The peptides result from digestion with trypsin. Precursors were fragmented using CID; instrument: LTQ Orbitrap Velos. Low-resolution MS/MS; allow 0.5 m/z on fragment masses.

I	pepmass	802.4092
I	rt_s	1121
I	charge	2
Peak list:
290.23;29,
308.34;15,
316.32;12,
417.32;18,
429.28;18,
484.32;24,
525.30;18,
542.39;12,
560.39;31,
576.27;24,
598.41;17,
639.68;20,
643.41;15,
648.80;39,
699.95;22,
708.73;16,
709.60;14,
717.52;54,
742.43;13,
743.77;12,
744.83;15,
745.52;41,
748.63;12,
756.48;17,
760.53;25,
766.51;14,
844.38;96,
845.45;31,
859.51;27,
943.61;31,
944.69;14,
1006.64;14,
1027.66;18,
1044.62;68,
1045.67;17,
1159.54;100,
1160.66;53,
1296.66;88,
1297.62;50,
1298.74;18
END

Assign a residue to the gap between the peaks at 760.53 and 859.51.
Gap 98.98: valine (V), residue mass 99.07.

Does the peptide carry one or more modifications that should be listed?
Yes, it is modified: a heavy SILAC label on R14.

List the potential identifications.
GLHHDTVVFNGQNR(+10.01) (99%)

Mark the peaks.
b3-H2O 290.23, b3 308.34, a4 417.32, y4 484.32, b5-H2O 542.39, b5 560.39, y5 598.41, b6-H2O 643.41, y11^2+ 648.80, y12^2+ 717.52, b7-H2O 742.43, y6 745.52, b7 760.53, y7 844.38, y7 isotope 845.45, b8 859.51, y8 943.61, y8 isotope 944.69, b9 1006.64, y9-NH3 1027.66, y9 1044.62, y9 isotope 1045.67, y10 1159.54, y10 isotope 1160.66, y11 1296.66, y11 isotope 1297.62

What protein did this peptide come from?
Methylcytosine dioxygenase TET1 (Tet1, Q3URK3), residues 933 to 946.

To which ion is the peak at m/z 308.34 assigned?
The annotation at m/z 308.34 is b3, which stands for the first 3 residues (GLH), charge 1+.